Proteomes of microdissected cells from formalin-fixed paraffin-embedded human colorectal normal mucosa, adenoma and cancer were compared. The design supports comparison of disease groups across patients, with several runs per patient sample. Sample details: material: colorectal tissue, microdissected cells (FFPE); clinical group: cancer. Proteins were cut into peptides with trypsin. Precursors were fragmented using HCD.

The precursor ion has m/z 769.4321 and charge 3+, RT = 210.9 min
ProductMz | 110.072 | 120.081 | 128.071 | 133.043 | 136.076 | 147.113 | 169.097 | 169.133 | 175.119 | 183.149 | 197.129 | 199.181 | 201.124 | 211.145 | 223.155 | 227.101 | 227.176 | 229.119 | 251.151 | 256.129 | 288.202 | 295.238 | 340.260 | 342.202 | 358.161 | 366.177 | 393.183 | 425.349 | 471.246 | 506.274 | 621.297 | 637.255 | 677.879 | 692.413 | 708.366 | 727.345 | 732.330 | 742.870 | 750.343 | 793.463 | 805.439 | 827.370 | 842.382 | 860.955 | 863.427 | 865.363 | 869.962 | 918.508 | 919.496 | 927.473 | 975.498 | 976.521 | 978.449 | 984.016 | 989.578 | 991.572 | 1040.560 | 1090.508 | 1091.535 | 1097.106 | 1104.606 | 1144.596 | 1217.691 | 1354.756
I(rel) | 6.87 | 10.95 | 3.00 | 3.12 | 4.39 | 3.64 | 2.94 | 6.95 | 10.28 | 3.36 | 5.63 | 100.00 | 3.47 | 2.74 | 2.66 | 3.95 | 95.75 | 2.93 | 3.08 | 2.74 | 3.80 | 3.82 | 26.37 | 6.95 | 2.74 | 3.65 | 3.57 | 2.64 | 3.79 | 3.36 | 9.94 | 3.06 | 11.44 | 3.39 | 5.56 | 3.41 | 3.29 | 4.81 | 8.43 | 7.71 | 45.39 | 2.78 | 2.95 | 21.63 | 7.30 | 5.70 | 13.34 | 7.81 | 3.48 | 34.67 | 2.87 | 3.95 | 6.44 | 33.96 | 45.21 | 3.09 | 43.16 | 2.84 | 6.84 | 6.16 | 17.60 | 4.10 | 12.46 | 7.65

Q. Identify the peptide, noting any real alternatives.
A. ILLLDEPSAHLDPVTYQIIR
Confidence in the match: 99%
Other candidates: nothing close

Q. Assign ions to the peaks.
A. 199.181 a2 | 227.176 b2 | 805.439 y14++ | 989.578 y8 | 1040.560 y18++ | 927.473 y16++ | 984.016 y17++ | 340.260 b3 | 860.955 y15-H2O++ | 1104.606 y9 | 869.962 y15++ | 1217.691 y10 | 677.879 y11++ | 175.119 y1 | 621.297 internal PSAHLD | 793.463 y6 | 1354.756 y11 | 169.133 internal PV-CO | 342.202 internal LLD | 110.072 immonium H | 1097.106 y19++ | 197.129 internal PV | 136.076 immonium Y | 227.101 internal EP | 288.202 y2 | 471.246 internal LLDE | 366.177 internal HLD | 201.124 internal VT | 692.413 y5 | 506.274 internal PSAHL | 251.151 internal HL | 229.119 internal LD | 975.498 y17-NH3++ | 358.161 internal LDE | 256.129 internal PSA | 223.155 internal HL-CO